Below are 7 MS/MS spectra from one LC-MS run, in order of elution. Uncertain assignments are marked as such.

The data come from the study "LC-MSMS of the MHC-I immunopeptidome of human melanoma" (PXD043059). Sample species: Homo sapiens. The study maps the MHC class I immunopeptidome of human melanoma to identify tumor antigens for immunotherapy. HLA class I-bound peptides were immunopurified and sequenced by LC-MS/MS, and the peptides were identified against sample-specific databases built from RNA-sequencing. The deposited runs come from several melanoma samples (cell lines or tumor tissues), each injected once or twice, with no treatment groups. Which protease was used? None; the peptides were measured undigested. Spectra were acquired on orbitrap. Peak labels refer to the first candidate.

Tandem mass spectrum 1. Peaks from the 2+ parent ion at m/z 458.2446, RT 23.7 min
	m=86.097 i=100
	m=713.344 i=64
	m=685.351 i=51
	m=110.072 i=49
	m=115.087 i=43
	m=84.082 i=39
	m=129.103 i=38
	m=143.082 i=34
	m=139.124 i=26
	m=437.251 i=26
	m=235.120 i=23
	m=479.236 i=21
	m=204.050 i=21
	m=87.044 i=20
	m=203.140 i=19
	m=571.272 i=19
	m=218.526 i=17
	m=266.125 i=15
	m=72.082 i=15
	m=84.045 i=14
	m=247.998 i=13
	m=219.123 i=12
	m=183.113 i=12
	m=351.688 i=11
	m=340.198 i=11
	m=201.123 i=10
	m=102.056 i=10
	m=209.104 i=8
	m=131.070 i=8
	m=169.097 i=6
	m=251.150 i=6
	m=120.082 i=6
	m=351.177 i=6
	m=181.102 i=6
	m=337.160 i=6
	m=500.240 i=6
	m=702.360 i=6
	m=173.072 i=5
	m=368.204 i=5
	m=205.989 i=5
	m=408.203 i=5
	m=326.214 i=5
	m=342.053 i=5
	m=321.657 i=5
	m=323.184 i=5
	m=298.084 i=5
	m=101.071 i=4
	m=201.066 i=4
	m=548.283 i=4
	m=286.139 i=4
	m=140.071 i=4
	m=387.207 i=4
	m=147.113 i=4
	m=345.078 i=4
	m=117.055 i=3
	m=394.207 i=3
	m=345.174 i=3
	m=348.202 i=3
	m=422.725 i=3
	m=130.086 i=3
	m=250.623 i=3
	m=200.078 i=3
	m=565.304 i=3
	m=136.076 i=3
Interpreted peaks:
203.140 y2
340.198 y3
437.251 y4
351.688 y7(2+)
387.207 y8(2+)
422.725 y9(2+)
143.082 b2
479.236 b6
713.344 b8
115.087 a2
685.351 a8
209.104 internal AH
235.120 internal PH
266.125 internal AHG
337.160 internal AAHG
351.177 internal AAAH
86.097 imm. L/I
110.072 imm. H
Candidate: AAAAHGPHAL
Confidence: 55%
Other candidates: AAAHAGPHAL (confidence 20%); something else (confidence 25%)

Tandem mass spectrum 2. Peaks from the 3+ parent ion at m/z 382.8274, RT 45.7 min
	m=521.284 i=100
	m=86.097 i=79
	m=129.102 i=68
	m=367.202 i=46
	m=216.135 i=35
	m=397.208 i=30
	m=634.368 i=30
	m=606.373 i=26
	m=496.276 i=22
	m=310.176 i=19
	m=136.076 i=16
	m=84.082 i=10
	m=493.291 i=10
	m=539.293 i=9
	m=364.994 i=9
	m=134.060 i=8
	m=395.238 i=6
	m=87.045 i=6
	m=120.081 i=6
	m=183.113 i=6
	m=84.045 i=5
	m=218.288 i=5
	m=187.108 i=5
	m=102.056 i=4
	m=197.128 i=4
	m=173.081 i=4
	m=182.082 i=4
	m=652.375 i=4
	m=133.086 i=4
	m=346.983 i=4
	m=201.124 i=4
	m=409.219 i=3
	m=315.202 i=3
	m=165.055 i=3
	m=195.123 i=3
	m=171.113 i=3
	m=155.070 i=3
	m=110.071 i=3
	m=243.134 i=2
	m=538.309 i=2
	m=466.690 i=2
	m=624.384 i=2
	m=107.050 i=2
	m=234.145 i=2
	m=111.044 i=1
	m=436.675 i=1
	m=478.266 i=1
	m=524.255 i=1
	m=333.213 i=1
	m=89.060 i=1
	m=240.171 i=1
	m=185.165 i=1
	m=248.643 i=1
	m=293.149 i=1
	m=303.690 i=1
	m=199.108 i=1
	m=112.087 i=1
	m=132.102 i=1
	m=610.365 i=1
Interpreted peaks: none made
Candidate: none found

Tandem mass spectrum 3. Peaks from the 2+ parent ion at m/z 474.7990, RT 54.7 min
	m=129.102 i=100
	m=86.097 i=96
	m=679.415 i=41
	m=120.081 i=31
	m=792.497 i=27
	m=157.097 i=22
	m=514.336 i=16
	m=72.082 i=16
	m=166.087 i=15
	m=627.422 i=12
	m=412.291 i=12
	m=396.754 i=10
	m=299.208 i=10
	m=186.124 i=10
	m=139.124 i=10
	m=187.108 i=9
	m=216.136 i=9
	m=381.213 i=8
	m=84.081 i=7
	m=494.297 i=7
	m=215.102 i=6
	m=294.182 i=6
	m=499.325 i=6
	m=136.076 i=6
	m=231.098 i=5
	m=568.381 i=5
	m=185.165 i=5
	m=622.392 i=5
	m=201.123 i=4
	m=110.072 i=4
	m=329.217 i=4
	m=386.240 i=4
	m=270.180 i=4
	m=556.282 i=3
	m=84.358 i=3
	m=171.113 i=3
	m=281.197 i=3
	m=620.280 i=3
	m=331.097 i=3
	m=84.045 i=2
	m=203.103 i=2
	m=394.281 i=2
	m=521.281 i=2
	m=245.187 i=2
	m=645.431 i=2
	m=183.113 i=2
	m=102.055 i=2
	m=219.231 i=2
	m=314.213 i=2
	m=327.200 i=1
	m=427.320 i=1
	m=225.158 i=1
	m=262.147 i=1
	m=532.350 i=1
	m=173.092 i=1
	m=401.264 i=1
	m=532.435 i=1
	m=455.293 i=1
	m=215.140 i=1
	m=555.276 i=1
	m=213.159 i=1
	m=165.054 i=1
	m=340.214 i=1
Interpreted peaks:
166.087 y1
294.182 y2
381.213 y3
494.297 y4
622.392 y5
327.200 b3
455.293 b4
568.381 b5
299.208 a3
329.217 internal KIS
84.081 imm. K-NH3
86.097 imm. L/I
120.081 imm. F
Candidate: KPTKISKF
Confidence: 85%
Other candidates: something else (confidence 15%)
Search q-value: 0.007 | From protein: PEST proteolytic signal-containing nuclear protein (PCNP, Q8WW12) | Position in protein: 64-71

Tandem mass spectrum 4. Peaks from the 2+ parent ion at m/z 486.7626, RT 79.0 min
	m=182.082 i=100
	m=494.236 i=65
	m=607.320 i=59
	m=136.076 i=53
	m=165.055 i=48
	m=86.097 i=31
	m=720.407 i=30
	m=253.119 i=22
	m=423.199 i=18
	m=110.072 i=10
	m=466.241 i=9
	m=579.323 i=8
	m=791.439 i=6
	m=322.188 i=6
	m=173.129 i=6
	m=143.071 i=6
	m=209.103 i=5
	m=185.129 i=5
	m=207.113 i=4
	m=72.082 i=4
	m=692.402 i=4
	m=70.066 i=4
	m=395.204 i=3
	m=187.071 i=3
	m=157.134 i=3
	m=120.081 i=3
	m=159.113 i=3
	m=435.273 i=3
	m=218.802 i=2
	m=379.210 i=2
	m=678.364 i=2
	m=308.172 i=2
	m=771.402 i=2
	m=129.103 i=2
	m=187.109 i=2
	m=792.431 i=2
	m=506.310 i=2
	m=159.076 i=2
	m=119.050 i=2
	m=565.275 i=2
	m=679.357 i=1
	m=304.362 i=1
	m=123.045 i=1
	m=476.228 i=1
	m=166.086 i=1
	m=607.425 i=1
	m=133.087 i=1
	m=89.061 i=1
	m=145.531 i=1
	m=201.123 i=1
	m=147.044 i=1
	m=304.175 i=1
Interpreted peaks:
182.082 y1
253.119 y2
187.071 b2
423.199 b4
494.236 b5
607.320 b6
720.407 b7
791.439 b8
476.228 b5-H2O
159.076 a2
395.204 a4
466.241 a5
579.323 a6
157.134 internal AI-CO
185.129 internal AI
209.103 internal HA
308.172 internal AVH
322.188 internal HAI
379.210 internal AVHA
435.273 internal HAIL
72.082 imm. V
86.097 imm. L/I
110.072 imm. H
136.076 imm. Y
Candidate: DAVHAILAY
Confidence: 95%
Other candidates: none
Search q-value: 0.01 | From protein: Uncharacterized protein C3orf38 (C3orf38, Q5JPI3) | Position in protein: 45-53

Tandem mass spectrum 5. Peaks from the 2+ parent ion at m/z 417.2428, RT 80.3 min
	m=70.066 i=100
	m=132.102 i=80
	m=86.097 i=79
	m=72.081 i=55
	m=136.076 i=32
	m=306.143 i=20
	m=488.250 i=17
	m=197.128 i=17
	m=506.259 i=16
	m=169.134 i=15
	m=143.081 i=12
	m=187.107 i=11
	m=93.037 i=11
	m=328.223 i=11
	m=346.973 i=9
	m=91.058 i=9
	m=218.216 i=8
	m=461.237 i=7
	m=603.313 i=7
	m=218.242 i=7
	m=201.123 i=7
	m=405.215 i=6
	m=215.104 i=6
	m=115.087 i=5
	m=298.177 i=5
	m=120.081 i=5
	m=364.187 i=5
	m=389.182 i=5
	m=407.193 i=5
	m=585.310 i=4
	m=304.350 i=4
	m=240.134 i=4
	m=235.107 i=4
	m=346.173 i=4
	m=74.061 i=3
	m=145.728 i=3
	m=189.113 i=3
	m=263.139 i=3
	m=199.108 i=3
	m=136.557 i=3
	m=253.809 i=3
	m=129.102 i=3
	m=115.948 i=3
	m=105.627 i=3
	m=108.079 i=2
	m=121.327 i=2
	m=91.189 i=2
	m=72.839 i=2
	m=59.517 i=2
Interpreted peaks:
132.102 y1
328.223 y3
143.081 b2
306.143 b3
405.215 b4
506.259 b5
603.313 b6
488.250 b5-H2O
585.310 b6-H2O
115.087 a2
169.134 internal PV-CO
197.128 internal PV
199.108 internal TP
201.123 internal VT
235.107 internal AY
263.139 internal YV
298.177 internal VTP
346.173 internal YVT-H2O
364.187 internal YVT
461.237 internal YVTP
70.066 imm. P
72.081 imm. V
74.061 imm. T
86.097 imm. L/I
136.076 imm. Y
Candidate: AAYVTPVL
Confidence: 70%
Other candidates: KEFTPVL (confidence 10%); something else (confidence 20%)

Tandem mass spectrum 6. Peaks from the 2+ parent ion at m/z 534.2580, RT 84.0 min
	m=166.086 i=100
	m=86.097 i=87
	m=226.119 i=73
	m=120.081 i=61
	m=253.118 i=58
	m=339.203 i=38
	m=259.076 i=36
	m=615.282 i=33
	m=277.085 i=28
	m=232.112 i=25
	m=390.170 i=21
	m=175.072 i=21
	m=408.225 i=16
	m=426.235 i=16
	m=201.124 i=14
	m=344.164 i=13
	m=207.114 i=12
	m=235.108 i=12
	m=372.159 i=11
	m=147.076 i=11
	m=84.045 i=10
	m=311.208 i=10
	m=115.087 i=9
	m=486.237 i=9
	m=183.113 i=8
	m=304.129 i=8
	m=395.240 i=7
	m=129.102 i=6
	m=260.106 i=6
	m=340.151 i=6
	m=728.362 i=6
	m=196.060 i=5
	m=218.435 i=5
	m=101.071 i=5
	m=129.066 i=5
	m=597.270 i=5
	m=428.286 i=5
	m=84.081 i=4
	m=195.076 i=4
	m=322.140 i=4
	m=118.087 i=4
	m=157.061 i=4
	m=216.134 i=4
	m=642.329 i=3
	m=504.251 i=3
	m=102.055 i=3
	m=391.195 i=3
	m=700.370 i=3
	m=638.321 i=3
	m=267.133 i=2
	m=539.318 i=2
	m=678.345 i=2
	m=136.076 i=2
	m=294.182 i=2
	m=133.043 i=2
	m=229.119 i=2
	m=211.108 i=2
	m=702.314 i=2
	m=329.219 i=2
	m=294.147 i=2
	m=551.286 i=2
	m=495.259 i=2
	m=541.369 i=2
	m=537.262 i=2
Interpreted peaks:
166.086 y1
253.118 y2
340.151 y3
678.345 y6
277.085 b2
390.170 b3
615.282 b5
728.362 b6
235.108 y2-H2O
322.140 y3-H2O
259.076 b2-H2O
372.159 b3-H2O
551.286 b5-CH4SO
597.270 b5-H2O
102.055 a1
700.370 a6
147.076 internal SS-CO
157.061 internal SS-H2O
175.072 internal SS
183.113 internal IS-H2O
201.124 internal IS
226.119 internal PQ
339.203 internal IPQ
426.235 internal PQIS
486.237 internal M[Oxidation]IPQ
84.045 imm. E-H2O
86.097 imm. L/I
101.071 imm. Q
120.081 imm. F
Candidate: EM[Oxidation]IPQISSF
Confidence: 95%
Other candidates: none
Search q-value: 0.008 | From protein: Fibrinogen silencer-binding protein (FSBP, O95073) | Position in protein: 106-114

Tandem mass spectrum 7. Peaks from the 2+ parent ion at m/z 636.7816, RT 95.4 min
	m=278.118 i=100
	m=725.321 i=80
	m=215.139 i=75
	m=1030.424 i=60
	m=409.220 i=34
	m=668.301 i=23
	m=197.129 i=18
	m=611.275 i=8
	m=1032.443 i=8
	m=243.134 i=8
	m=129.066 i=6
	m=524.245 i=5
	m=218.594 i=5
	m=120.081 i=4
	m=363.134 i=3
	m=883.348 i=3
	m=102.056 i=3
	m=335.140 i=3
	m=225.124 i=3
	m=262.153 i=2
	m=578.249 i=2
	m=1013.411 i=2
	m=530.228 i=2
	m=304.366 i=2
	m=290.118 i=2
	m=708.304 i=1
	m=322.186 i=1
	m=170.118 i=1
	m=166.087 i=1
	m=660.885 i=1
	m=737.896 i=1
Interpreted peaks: none made
Candidate: unknown